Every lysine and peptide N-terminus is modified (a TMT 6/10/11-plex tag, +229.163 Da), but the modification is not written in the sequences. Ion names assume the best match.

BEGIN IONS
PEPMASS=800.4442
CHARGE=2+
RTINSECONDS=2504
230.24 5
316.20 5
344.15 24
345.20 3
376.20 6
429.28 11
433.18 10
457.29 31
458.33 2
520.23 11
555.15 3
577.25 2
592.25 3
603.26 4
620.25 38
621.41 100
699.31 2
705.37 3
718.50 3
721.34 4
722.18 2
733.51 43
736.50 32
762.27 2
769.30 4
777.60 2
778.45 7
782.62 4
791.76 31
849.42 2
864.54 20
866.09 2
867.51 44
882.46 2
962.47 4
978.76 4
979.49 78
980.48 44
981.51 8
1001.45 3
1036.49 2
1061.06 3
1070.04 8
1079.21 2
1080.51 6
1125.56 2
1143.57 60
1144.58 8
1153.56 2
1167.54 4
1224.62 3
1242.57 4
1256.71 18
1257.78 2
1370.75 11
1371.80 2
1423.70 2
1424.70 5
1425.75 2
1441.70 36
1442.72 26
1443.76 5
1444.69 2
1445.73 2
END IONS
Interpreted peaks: [(621.41, "y4"), (979.49, "b6"), (1143.57, "y8"), (980.48, "y7"), (867.51, "y6"), (733.51, "b4"), (620.25, "b3"), (736.50, "y5"), (457.29, "b2"), (791.76, "precursor-H2O++"), (344.15, "b1"), (864.54, "b5"), (1256.71, "y9"), (429.28, "a2"), (520.23, "y3"), (433.18, "y2"), (981.51, "y7 isotope"), (1144.58, "y8 isotope"), (376.20, "y1"), (1080.51, "b7"), (316.20, "a1"), (1167.54, "b8"), (592.25, "a3"), (1224.62, "b9"), (705.37, "a4"), (718.50, "y5-H2O"), (1257.78, "y9 isotope"), (458.33, "b2 isotope"), (849.42, "y6-H2O"), (1125.56, "y8-H2O")]
Leading candidate: NIYLMDTSGK
How sure: 99%
Chemical formula: C65[13C]8H120N14[15N]2O21S | Mass error: -0.3 ppm | Explained intensity: 79% | Bonds covered: 9 of 9 | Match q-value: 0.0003 | Taxon: Homo sapiens | Residues whose order the peaks leave open: none

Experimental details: This sample is of Homo sapiens origin. Sample details: material: nuclear lysate; extract: streptavidin enrichment of biotin-tagged chromatin proteins. The protein sample was treated with trypsin for digestion. Instrument used: LTQ Orbitrap. Fragmentation used: CID. Fragment m/z values are accurate only to about 0.5.